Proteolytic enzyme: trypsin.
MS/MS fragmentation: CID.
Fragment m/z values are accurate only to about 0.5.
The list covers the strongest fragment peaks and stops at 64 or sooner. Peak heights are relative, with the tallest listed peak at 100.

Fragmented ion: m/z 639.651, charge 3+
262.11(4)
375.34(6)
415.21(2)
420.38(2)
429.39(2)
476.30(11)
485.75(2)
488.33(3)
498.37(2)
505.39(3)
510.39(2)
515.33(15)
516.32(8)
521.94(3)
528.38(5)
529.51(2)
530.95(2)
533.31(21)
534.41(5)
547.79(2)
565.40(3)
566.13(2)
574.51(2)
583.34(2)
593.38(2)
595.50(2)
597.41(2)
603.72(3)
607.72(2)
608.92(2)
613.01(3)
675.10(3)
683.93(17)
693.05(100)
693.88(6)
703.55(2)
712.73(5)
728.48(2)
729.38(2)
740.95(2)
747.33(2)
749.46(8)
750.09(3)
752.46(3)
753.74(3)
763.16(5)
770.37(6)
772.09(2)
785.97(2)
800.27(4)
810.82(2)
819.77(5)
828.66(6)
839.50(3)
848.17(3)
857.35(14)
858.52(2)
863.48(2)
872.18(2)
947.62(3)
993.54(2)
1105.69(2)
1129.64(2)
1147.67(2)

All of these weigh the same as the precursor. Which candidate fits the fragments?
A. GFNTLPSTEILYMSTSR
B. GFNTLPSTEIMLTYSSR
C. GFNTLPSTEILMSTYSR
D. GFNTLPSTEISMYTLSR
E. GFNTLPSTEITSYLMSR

Answer: D
The matched b and y ions number 10 for A, 11 for B, 11 for C, 14 for D and 10 for E.

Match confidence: 0.99
Annotation:
262.11  y2
375.34  y3
476.30  y4
485.75  y8^2
515.33  b5-H2O
530.95  b10^2
533.31  b5
534.41  b5 iso1
683.93  y12-H2O^2
693.05  y12^2
749.46  y13^2
752.46  y6-H2O
770.37  y6
839.50  y7-H2O
857.35  y7
858.52  y7 iso1